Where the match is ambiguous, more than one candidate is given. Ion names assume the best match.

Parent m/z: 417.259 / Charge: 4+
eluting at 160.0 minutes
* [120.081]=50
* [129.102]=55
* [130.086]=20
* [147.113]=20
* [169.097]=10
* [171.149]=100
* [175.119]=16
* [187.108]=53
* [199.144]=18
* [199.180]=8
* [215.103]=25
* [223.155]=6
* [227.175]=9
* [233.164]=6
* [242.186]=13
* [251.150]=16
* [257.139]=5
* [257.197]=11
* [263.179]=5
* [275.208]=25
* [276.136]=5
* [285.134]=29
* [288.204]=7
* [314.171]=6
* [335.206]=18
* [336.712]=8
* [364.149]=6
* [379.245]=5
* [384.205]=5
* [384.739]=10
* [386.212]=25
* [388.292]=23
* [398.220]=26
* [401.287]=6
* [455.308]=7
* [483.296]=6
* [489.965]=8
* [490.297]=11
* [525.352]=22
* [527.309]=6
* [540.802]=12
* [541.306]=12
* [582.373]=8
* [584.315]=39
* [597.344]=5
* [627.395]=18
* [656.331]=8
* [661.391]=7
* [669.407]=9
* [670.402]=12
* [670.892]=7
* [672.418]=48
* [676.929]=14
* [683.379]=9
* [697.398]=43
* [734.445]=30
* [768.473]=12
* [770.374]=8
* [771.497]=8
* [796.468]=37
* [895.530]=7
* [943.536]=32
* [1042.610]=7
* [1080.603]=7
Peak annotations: 171.149 (a2); 129.102 (y1-18); 120.081 (F immonium); 672.418 (y5); 734.445 (y12^2); 398.220 (int FHL); 275.208 (y2); 388.292 (y3); 525.352 (y4); 147.113 (y1); 130.086 (y1-17); 627.395 (y10^2); 199.144 (b2); 676.929 (y11^2); 257.197 (y2-18); 490.297 (y12^3 13C); 489.965 (y12^3); 336.712 (y5^2); 895.530 (b8); 314.171 (b3); 384.205 (int VFH); 379.245 (int HLK); 263.179 (y4^2)
Shortlist: {"VVDVVRNLVFHLKK": 0.99}
Modified residues: none; Residues whose order the peaks leave open: V5-L8

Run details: Sample source (organism): Homo sapiens. The sample: material: high-grade serous ovarian tumour tissue; clinical group: high-grade serous ovarian cancer. Digestion: trypsin. Fragmentation was carried out by HCD.